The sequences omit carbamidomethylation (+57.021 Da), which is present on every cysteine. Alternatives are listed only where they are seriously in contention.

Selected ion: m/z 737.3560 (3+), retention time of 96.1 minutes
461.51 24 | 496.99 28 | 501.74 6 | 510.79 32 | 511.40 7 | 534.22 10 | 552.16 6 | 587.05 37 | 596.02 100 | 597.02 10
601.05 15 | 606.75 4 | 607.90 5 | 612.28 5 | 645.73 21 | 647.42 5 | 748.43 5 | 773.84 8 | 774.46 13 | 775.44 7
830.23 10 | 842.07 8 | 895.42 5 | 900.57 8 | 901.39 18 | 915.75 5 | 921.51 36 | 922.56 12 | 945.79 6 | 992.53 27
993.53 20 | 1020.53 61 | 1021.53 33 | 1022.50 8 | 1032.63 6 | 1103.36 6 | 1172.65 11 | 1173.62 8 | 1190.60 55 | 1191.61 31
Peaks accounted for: 461.51 -> b8^2+ | 496.99 -> y8^2+ | 501.74 -> b9-H2O^2+ | 510.79 -> b9^2+ | 534.22 -> y4 | 587.05 -> y10-H2O^2+ | 596.02 -> y10^2+ | 601.05 -> b11-H2O^2+ | 645.73 -> y11^2+ | 647.42 -> y5 | 748.43 -> y6 | 773.84 -> b14-H2O^2+ or b14-NH3^2+ | 774.46 -> b7 | 775.44 -> b7 isotope | 830.23 -> b15-H2O^2+ | 895.42 -> y7 | 921.51 -> b8 | 922.56 -> b8 isotope | 992.53 -> y8 | 993.53 -> y8 isotope | 1020.53 -> b9 | 1021.53 -> b9 isotope | 1190.60 -> y10 | 1191.61 -> y10 isotope
Rank 1: RLADSCAFVPTPFTIRDDE 90%
Elemental formula: C96H148N26O32S; Monoisotopic mass: 2209.0474 Da; Precursor mass error: -0.5 ppm; Bond coverage: 8 of 18; Protein match: Eukaryotic translation initiation factor 3 subunit F (eif3f, O43060); Protein positions: 169-187; Protein's organism: Schizosaccharomyces pombe; Observed mass: 2209.046 Da; Residues whose order the peaks leave open: R1-A7, P10-T11, R16-E19

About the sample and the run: Source species: Schizosaccharomyces pombe OY26. Conditions of this sample: strain: oy26; material: whole cell lysate; extract: in-gel digest with GluC. The digesting enzyme was Glu-C. The instrument was LTQ Orbitrap Elite, and the fragmentation method was CID. Expect fragment mass errors of up to 0.5 m/z.